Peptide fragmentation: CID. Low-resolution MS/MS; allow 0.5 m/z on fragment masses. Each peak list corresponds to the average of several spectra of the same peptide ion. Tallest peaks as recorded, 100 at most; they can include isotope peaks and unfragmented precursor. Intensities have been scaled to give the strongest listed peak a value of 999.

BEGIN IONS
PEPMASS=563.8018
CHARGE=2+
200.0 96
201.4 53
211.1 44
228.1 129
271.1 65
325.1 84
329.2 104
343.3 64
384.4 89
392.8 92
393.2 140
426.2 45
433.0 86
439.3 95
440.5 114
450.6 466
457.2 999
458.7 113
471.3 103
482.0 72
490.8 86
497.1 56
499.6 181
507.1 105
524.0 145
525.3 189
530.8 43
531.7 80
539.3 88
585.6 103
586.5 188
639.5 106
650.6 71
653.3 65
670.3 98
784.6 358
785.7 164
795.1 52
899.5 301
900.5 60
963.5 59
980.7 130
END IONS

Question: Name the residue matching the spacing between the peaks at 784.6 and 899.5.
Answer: Observed 114.9, residue mass 115.0, matched to aspartate (D).

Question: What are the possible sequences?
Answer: NLDQAQPGRK
ID confidence: very high, 99%
Alternative assignments: none

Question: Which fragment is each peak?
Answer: 457.2 -> y(4) | 585.6 -> y(5) | 784.6 -> y(7) | 392.8 -> y(7)++ | 899.5 -> y(8) | 450.6 -> y(8)++ | 507.1 -> y(9)++ | 228.1 -> b(2) | 471.3 -> b(4) | 670.3 -> b(6) | 980.7 -> b(9) | 490.8 -> b(9)++ | 439.3 -> y(4)-H2O | 639.5 -> y(6)-NH3 | 211.1 -> b(2)-NH3 | 325.1 -> b(3)-H2O | 525.3 -> b(5)-NH3 | 653.3 -> b(6)-NH3 | 963.5 -> b(9)-NH3 | 200.0 -> a(2) | 785.7 -> y(7) isotope | 900.5 -> y(8) isotope

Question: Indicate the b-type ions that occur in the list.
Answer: b2, b4, b6 and b9.

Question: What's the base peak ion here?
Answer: m/z 457.2 is labelled y(4), which refers to the last 4 residues (PGRK), charge 1+.

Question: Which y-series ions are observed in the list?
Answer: y4, y5, y7, y8 and y9.